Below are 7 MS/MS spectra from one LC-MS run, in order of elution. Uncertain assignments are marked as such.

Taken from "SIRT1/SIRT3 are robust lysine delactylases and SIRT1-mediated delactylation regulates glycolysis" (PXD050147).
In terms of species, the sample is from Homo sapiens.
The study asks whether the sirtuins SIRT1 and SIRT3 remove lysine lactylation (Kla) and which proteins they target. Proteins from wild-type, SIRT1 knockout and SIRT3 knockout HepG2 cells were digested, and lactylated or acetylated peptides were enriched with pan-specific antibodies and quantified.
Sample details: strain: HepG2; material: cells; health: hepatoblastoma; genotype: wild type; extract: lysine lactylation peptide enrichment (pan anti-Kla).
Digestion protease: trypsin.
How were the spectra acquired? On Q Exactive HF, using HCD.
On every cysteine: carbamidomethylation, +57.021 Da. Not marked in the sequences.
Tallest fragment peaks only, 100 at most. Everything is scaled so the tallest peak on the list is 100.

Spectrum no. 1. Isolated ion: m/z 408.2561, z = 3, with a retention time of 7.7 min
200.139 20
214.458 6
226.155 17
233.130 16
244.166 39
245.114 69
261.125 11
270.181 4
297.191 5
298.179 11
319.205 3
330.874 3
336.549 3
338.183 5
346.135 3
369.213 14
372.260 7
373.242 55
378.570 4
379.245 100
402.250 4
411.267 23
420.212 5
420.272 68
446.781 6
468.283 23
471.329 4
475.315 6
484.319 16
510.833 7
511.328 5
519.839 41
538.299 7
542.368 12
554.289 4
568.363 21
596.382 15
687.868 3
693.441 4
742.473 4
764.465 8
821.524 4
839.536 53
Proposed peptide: SPAKPK[Lactyl]AVKPK (75%) or something else (25%)
Assigned peaks:
y2-H2O 226.155
y2 244.166
int. PAK 297.191
int. PK[Lactyl]A 369.213
y3 372.260
y10^3 379.245
precursor-H2O^3 402.250
y7^2 420.272
int. PK[Lactyl]AV 468.283
y4 471.329
y8^2 484.319
y9-NH3^2 511.328
y9^2 519.839
y5 542.368
y10^2 568.363
y7 839.536

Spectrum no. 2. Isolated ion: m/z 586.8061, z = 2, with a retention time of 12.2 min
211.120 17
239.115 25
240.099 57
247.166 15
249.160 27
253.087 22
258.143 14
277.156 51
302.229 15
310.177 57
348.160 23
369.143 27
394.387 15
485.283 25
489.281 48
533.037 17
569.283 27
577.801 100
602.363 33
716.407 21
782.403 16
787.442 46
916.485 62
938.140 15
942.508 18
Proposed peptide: QQEANLK[Lactyl]NR (90%)
Mods: lactylation on K7
Formula: C47H81N17O18
Explained intensity: 53%
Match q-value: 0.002
Assigned peaks:
b2-H2O 239.115
b2-NH3 240.099
b3-NH3 369.143
y3 489.281
precursor-H2O^2 577.801
y4 602.363
y5 716.407
y6 787.442
y7 916.485

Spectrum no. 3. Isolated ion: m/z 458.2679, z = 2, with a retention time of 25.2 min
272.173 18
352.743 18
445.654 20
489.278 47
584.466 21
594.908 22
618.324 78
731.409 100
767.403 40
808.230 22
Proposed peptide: ALLEK[Lactyl]NR (85%) or something else (15%)
Mods: lactylation on K5
Formula: C39H70N12O13
Explained intensity: 58%
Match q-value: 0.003
Assigned peaks:
y3 489.278
y4 618.324
y5 731.409

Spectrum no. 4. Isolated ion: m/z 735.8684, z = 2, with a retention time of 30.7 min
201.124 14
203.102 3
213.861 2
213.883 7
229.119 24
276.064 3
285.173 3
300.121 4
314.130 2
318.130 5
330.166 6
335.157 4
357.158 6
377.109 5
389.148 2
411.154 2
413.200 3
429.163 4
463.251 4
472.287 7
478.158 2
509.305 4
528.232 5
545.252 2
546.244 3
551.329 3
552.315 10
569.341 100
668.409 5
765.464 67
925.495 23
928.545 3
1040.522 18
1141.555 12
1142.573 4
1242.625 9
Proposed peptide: VETTDCPVPPK[Lactyl]R (90%)
Mods: lactylation on K11
Formula: C62H103N17O22S
Explained intensity: 88%
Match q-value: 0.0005
Assigned peaks:
a2 201.124
int. TT 203.102
b2 229.119
int. DC 276.064
int. TTD-H2O 300.121
int. TTD 318.130
b3 330.166
int. CPV 357.158
b4-H2O 413.200
y7^2 463.251
y3 472.287
int. TTDC 478.158
b5-H2O 528.232
b5 546.244
y4-H2O 551.329
y4-NH3 552.315
y4 569.341
y5 668.409
y6 765.464
y7 925.495
y8 1040.522
y9 1141.555
y10 1242.625

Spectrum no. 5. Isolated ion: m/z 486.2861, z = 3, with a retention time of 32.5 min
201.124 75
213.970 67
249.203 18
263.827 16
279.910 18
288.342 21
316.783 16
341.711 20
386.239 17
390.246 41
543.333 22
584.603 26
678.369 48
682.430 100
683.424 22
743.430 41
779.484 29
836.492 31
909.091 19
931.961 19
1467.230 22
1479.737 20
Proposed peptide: ARPPAQGPPK[Lactyl]IPR (35%) or something else (65%)
Assigned peaks:
y5^2 341.711
y6^2 390.246
b7 678.369
y5 682.430
y6 779.484
y7 836.492

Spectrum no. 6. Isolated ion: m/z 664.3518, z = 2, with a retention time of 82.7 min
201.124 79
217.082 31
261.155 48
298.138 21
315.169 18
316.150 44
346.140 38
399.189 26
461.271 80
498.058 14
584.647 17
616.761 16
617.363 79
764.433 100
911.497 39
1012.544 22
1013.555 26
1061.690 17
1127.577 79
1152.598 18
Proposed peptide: SIDTFFGVK[Lactyl]NK (90%)
Mods: lactylation on K9
Formula: C61H94N14O19
Explained intensity: 83%
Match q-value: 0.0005
Assigned peaks:
b2 201.124
int. DT 217.082
y2 261.155
b3-H2O 298.138
b3 316.150
b4-H2O 399.189
y3 461.271
y5 617.363
y6 764.433
y7 911.497
y8 1012.544
y8 isotope 1013.555
y9 1127.577

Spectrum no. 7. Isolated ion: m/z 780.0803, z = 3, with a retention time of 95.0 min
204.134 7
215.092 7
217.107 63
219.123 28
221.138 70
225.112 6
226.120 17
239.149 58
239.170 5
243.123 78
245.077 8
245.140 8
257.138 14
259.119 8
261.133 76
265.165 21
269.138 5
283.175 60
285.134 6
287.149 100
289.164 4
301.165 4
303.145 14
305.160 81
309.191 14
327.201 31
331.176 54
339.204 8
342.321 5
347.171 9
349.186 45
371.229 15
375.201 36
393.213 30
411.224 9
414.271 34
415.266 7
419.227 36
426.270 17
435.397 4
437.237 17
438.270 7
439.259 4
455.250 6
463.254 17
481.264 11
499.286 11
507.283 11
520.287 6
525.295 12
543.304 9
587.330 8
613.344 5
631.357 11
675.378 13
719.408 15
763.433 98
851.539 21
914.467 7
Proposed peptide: AQVK[Lactyl]ATNESEDEIPQLVPIGK (35%) or something else (65%)
Assigned peaks:
y2 204.134
b7^2 393.213
y4 414.271
y8^2 426.270
b4 499.286
y8 851.539
b8 914.467